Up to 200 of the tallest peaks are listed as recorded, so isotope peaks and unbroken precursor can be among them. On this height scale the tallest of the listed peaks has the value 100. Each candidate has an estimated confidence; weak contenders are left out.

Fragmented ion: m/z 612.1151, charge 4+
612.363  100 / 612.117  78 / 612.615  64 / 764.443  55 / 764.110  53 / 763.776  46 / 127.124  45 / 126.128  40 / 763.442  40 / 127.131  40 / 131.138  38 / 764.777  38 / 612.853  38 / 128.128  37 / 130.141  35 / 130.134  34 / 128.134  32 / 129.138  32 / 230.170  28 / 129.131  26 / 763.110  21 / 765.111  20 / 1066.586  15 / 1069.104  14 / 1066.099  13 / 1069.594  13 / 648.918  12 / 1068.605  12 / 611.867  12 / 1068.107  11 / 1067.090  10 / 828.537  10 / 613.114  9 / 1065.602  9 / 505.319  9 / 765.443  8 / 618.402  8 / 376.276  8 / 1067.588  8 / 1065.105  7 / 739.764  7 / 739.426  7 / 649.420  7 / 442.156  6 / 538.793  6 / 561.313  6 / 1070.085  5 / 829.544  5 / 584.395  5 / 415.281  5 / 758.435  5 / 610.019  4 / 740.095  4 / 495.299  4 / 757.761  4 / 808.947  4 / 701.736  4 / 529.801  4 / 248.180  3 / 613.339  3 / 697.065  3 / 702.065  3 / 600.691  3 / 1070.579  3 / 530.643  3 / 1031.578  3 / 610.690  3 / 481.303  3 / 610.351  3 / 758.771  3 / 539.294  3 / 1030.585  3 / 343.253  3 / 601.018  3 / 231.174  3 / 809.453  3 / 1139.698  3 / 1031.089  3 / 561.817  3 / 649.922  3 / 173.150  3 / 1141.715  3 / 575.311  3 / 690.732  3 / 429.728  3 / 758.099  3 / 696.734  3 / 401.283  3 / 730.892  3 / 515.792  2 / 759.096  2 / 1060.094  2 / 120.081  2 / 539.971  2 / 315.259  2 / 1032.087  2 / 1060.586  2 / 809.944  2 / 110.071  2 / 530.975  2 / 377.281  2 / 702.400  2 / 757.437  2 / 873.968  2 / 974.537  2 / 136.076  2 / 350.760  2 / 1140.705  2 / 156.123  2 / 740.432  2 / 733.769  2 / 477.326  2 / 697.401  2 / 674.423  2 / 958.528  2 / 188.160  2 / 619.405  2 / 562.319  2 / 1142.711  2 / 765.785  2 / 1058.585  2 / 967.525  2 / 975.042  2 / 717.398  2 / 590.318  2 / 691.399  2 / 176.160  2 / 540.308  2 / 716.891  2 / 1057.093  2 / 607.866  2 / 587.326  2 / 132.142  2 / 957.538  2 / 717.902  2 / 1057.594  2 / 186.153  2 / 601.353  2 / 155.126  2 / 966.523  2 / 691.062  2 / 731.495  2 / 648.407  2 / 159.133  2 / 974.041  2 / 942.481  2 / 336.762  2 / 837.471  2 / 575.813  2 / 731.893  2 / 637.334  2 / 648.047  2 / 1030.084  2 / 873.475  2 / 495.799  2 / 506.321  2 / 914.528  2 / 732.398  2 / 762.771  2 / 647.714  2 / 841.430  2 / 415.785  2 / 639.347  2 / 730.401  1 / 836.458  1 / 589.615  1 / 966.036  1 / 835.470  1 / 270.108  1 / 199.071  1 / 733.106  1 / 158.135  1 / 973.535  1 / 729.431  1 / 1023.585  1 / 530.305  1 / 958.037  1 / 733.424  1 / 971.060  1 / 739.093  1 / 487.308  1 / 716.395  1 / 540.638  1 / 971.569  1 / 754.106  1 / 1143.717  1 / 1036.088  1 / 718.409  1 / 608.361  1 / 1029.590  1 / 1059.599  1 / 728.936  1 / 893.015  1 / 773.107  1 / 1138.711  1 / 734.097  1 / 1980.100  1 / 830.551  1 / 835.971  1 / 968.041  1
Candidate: [+229.1629]-LK[+229.1629]EC[+57.0215]C[+57.0215]E[-18.0106]K[+229.1629]PLLEK[+229.1629]
Reliability: probable, 90%
Next best: -
Modifications: a TMT 6/10/11-plex tag on the N-terminus, a TMT 6/10/11-plex tag on K2, carbamidomethylation on C4, carbamidomethylation on C5, dehydration on E6, a TMT 6/10/11-plex tag on K7 and a TMT 6/10/11-plex tag on K12; Elemental formula: C98[13C]16H193N21[15N]4O28S2; Share of listed intensity explained: 52%; Cleavages seen: 10 of 11; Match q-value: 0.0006; Neutral mass: 2444.431 Da
Fragment ions: 612.363 = precursor^4 13C, 612.117 = precursor^4, 612.615 = precursor^4 13C2, 127.124 = reporter ion, 126.128 = reporter ion, 127.131 = reporter ion, 131.138 = reporter ion, 128.128 = reporter ion, 130.141 = reporter ion, 130.134 = reporter ion, 128.134 = reporter ion, 129.138 = reporter ion, 230.170 = whole tag, 129.131 = reporter ion, 648.918 = y7^2, 828.537 = y5, 505.319 = y2, 618.402 = y3, 376.276 = y1, 649.420 = y7^2 13C, 829.544 = y5 13C, 584.395 = y6-H2O^2, 415.281 = b3^2, 610.019 = b9^3, 495.299 = b4^2, 808.947 = y9^2, 701.736 = y11^3, 702.065 = y11^3 13C, 610.690 = b9^3 13C2, 610.351 = b9^3 13C, 343.253 = b1, 231.174 = whole tag 13C, 809.453 = y9^2 13C, 649.922 = y7^2 13C2, 575.311 = b5^2, 690.732 = b11^3, 539.971 = b7^3, 315.259 = a1, 377.281 = y1 13C, 702.400 = y11^3 13C2, 350.760 = b2^2, 619.405 = y3 13C, 691.399 = b11^3 13C2, 540.308 = b7^3 13C, 607.866 = precursor-NH3^4, 132.142 = reporter ion 13C, 691.062 = b11^3 13C, 731.495 = y4, 575.813 = b5^2 13C, 648.047 = b10^3 13C, 873.475 = y10^2, 495.799 = b4^2 13C, 506.321 = y2 13C, 914.528 = b9^2, 647.714 = b10^3, 415.785 = b3^2 13C, 729.431 = y8^2 13C, 971.060 = b10^2, 487.308 = y2-H2O, 540.638 = b7^3 13C2, 971.569 = b10^2 13C, 728.936 = y8^2, 830.551 = y5 13C2

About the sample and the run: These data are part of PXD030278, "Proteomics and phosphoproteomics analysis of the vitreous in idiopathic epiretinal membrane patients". Sample organism: Homo sapiens. The study characterizes the vitreous proteome and phosphoproteome of patients with idiopathic epiretinal membrane, compared with patients with idiopathic macular hole as controls, to find fibrosis-related biomarkers and therapeutic targets. Samples were TMT-labelled and pooled, with parallel reaction monitoring used for verification. Recorded for this sample: material: vitreous humor. Enzyme used for proteolysis: trypsin. Instrument: Orbitrap Exploris 480, HCD.